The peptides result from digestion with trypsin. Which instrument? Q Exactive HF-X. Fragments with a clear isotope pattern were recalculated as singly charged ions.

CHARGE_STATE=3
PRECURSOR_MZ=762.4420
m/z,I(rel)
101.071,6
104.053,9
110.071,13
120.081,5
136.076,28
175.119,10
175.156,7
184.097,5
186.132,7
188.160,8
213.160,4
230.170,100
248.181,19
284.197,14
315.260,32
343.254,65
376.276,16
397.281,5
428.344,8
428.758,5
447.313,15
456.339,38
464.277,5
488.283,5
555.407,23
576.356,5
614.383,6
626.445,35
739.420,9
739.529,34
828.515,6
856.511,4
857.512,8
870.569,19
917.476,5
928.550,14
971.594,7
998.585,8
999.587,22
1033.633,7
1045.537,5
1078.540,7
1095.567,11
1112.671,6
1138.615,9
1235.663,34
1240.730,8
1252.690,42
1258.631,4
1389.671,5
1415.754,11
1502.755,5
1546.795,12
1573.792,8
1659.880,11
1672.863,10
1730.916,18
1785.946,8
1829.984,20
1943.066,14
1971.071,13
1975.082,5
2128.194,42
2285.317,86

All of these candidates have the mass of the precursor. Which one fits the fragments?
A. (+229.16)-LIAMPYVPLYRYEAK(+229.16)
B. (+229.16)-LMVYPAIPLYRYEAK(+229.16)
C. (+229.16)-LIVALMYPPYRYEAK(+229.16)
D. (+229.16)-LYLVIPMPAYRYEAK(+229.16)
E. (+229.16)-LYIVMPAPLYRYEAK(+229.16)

C, namely (+229.16)-LIVALMYPPYRYEAK(+229.16). Matched b and y ion counts: 8 for A, 6 for B, 18 for C, 6 for D and 6 for E.

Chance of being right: 0.99
Fragment annotation: 104.05 M immonium | 136.08 Y immonium | 213.16 internal IV | 230.17 cleaved tag | 284.20 internal IVA | 315.26 a1 | 343.25 b1 | 376.28 y1 | 397.28 internal IVAL | 428.34 a2 | 447.31 y2 | 456.34 b2 | 555.41 b3 | 576.36 y3 | 626.45 b4 | 739.42 y4 | 739.53 b5 | 870.57 b6 | 1033.63 b7 | 1112.67 b8-H2O | 1138.62 y7-NH3 | 1235.66 y8-NH3 | 1252.69 y8 | 1415.75 y9 | 1546.80 y10 | 1659.88 y11 | 1730.92 y12 | 1829.98 y13 | 1943.07 y14 | 2285.32 precursor